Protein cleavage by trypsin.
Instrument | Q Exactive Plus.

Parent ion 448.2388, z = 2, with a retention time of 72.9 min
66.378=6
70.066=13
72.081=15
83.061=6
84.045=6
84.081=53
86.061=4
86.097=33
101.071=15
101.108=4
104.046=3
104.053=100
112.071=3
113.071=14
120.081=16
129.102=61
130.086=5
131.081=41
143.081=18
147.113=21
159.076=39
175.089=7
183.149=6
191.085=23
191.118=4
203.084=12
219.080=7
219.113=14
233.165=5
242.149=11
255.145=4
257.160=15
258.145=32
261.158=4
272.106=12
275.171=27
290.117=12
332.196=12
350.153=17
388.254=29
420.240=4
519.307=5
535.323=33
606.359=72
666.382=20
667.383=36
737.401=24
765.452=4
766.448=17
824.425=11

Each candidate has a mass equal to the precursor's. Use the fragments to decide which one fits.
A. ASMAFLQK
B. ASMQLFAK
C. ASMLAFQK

Option A: ASMAFLQK. b and y ion matches: 9 for A, 6 for B and 7 for C.

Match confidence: 0.99
Assignments:
  104.053 imm. M
  606.359 y5
  129.102 y1-H2O
  84.081 imm. K-NH3
  131.081 a2
  159.076 b2
  535.323 y4
  86.097 imm. L/I
  258.145 y2-NH3
  388.254 y3
  275.171 y2
  737.401 y6
  191.085 int(SM-CO)
  147.113 y1
  350.153 int(MAF)
  120.081 imm. F
  257.160 y2-H2O
  101.071 imm. Q
  219.113 int(AF)
  332.196 int(AFL)
  272.106 b3-H2O
  203.084 int(MA)
  290.117 b3
  242.149 int(LQ)
  824.425 y7
  175.089 int(MA-CO)
  219.080 int(SM)
  84.045 imm. Q-NH3
  130.086 y1-NH3
  233.165 int(FL-CO)
  101.108 imm. K
  191.118 int(AF-CO)
  261.158 int(FL)